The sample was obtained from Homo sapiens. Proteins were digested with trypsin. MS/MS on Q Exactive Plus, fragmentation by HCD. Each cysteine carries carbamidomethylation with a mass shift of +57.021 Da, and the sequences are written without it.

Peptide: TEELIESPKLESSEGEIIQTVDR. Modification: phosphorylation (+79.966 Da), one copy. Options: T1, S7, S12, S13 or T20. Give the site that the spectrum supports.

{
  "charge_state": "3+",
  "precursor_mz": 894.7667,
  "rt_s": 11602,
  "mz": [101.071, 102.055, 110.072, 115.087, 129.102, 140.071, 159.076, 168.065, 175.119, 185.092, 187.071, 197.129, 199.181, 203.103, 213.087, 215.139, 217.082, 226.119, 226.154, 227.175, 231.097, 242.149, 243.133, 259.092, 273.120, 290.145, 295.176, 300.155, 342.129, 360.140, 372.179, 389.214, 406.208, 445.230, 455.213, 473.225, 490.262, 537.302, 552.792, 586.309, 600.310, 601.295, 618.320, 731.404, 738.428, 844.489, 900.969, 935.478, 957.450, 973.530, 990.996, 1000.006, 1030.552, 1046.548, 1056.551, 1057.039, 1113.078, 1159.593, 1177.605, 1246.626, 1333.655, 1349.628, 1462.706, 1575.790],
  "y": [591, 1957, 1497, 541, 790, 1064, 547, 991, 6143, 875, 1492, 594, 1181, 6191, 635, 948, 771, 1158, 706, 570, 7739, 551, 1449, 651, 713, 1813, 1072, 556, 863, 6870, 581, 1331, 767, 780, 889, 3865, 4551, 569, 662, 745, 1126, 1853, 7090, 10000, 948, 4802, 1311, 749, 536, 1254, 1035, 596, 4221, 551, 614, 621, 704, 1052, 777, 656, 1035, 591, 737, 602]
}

y(16)^2 at 900.969, y(12) at 1333.655 and y(13) at 1462.706: consistent with S7, not with S12. S7 accounts for b(2) at 231.097, b(3) at 360.140 and b(4) at 473.225, which T1 cannot do. Ion(s) y(16)^2 at 900.969, y(12) at 1333.655 and y(13) at 1462.706: match for S7, no match for S13. The site of modification is S7; the peptide is TEELIES[Phospho]PKLESSEGEIIQTVDR.

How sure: very high
Annotation: 101.071 = imm Q, 102.055 = imm E, 159.076 = internal EG-CO, 175.119 = y(1), 187.071 = internal EG, 199.181 = internal LI-CO, 203.103 = a(2), 213.087 = b(2)-H2O, 215.139 = internal EL-CO, 217.082 = internal ES, 226.154 = internal PK, 227.175 = internal LI, 231.097 = b(2), 242.149 = internal IQ, 243.133 = internal EL, 259.092 = internal EE, 273.120 = y(2)-NH3, 290.145 = y(2), 300.155 = internal GEI, 342.129 = b(3)-H2O, 360.140 = b(3), 372.179 = internal EEL, 389.214 = y(3), 445.230 = a(4), 455.213 = b(4)-H2O, 473.225 = b(4), 490.262 = y(4), 586.309 = b(5), 600.310 = y(5)-H2O, 601.295 = y(5)-NH3, 618.320 = y(5), 731.404 = y(6), 844.489 = y(7), 900.969 = y(16)^2, 935.478 = y(17)-H3PO4^2, 973.530 = y(8), 1000.006 = y(18)-H3PO4^2, 1030.552 = y(9), 1056.551 = y(19)-H3PO4^2, 1113.078 = y(20)-H3PO4^2, 1159.593 = y(10), 1177.605 = y(21)-H3PO4^2, 1246.626 = y(11), 1333.655 = y(12), 1349.628 = b(11), 1462.706 = y(13), 1575.790 = y(14)